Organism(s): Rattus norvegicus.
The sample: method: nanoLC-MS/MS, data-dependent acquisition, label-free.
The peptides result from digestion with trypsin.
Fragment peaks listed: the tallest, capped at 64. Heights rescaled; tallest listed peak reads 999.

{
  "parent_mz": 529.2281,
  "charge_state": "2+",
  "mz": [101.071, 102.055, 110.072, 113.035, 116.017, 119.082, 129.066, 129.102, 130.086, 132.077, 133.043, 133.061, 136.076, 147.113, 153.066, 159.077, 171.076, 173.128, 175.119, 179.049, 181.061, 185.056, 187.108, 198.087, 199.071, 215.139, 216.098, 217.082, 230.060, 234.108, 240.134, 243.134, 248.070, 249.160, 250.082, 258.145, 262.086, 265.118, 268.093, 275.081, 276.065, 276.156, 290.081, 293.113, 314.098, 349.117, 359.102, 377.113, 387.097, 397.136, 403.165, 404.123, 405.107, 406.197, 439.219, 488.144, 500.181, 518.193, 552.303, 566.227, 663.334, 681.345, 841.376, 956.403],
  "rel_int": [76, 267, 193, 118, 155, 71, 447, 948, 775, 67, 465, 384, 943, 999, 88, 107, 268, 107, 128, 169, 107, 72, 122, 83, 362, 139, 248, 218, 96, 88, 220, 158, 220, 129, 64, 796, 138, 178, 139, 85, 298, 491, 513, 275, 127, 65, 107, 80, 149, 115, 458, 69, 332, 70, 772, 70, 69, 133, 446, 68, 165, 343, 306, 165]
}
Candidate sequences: {"TN(deam)C(cam)ELYEK": "confident, 99%"}
Mods: deamidation on N2 and carbamidomethylation on C3; Precursor mass error: -1.6 ppm; Matched intensity: 74%; Bonds covered: 7 of 7; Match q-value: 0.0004; Organism: Rattus norvegicus; Neutral mass: 1056.442 Da; Order not fixed by the main ion series: none
Labelled peaks: 147.113 is y1 | 276.156 is y2 | 439.219 is y3 | 552.303 is y4 | 681.345 is y5 | 841.376 is y6 | 956.403 is y7 | 217.082 is b2 | 377.113 is b3 | 129.102 is y1-H2O | 130.086 is y1-NH3 | 258.145 is y2-H2O | 663.334 is y5-H2O | 199.071 is b2-H2O | 359.102 is b3-H2O | 488.144 is b4-H2O | 349.117 is a3 | 215.139 is internal-EL-CO | 243.134 is internal-EL | 248.070 is internal-N(deam)C(cam)-CO | 262.086 is internal-C(cam)E-CO | 265.118 is internal-YE-CO | 276.065 is internal-N(deam)C(cam) | 290.081 is internal-C(cam)E | 293.113 is internal-YE | 387.097 is internal-N(deam)C(cam)E-H2O | 403.165 is internal-C(cam)EL | 405.107 is internal-N(deam)C(cam)E | 406.197 is internal-ELY | 518.193 is internal-N(deam)C(cam)EL | 566.227 is internal-C(cam)ELY | 102.055 is imm. E | 133.043 is imm. C(cam) | 136.076 is imm. Y